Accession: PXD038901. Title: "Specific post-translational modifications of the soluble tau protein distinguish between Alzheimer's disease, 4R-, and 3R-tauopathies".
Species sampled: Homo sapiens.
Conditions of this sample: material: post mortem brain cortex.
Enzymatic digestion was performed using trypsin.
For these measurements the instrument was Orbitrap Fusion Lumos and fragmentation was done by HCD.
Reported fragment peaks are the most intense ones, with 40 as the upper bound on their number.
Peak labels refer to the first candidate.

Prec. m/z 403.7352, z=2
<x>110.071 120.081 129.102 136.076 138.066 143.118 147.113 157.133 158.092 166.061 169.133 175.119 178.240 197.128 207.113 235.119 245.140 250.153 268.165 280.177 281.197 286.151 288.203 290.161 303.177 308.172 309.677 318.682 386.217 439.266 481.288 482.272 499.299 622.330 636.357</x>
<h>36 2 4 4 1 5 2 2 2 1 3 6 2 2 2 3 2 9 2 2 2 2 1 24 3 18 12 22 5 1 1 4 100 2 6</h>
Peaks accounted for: 175.119 = y1+ +R, 303.177 = y3+ +AG, 499.299 = y5+ +PV, 250.153 = y5++, 636.357 = y6+ +H, 318.682 = y6++, 308.172 = b3+ +GIH, 158.092 = y1-NH3+, 286.151 = y3-NH3+, 482.272 = y5-NH3+, 290.161 = b3-H2O+, 143.118 = a2+, 280.177 = a3+, 169.133 = int PV-CO, 197.128 = int PV, 235.119 = int HP, 268.165 = int PVA, 110.071 = Imm-H
Candidate: GIHPVAGR (0.95)
Modified residues: none
Chemical formula: C35H59N13O9
Monoisotopic mass: 805.4559 Da
Protein match: NAD(P) transhydrogenase, mitochondrial (NNT, Q13423)
Taxon: Homo sapiens
Peptide ends: one end was not made by the enzyme
Stretches of unproven order: G1-I2, P4-V5, A6-G7